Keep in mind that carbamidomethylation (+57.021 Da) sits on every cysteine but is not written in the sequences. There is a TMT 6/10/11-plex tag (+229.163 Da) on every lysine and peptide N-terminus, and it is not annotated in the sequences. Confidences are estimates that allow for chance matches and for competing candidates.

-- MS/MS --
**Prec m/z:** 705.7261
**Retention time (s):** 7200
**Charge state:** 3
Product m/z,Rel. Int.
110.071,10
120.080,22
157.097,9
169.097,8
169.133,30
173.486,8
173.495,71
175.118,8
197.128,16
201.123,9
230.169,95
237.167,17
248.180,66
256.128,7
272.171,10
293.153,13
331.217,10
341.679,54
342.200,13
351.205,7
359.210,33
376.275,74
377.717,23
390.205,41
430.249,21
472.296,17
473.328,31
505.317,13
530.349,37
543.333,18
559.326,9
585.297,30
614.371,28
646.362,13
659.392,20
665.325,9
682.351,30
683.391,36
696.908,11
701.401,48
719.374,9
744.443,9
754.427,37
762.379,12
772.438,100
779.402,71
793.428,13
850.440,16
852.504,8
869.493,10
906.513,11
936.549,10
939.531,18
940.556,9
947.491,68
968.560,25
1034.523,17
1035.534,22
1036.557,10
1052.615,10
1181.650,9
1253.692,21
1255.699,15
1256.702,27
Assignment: AELASAPVLSPAPPPESPR 99%
Modifications: only the fixed ones; Elemental formula: C92[13C]4H156N23[15N]O29; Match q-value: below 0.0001; Stretches of unproven order: A1-E2, P15-S17
Fragment assignments: b6+ (772.438) | intact tag (230.169) | y7+ (779.402) | y9+ (947.491) | y6++ (341.679) | b5+ (701.401) | y7++ (390.205) | b6-H2O+ (754.427) | b5-H2O+ (683.391) | y5+ (585.297) | y6+ (682.351) | internal PV-CO (169.133) | b4+ (614.371) | b8+ (968.560) | b2+ (430.249) | b3+ (543.333) | y10+ (1034.523) | internal PV (197.128) | y8+ (850.440) | y5++ (293.153) | y7-NH3+ (762.379) | y2+ (272.171) | b7+ (869.493) | y6-NH3+ (665.325) | internal LS (201.123) | a6+ (744.443) | internal AP (169.097) | y1+ (175.118) | internal SAP (256.128)
Likely also present: ELSSFIEK/2 at m/z 705.92, with y1+ (376.275) | b2+ (472.296) | y2+ (505.317) | b3+ (559.326) | b4+ (646.362) | b5+ (793.428) | y5+ (852.504) | b6+ (906.513) | y6+ (939.531) | y7+ (1052.615)

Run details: Sample species: Sus scrofa domesticus. The sample: strain: Large White; material: myocardial tissue. Protease: trypsin. Instrument: Orbitrap Fusion (fragmentation by HCD).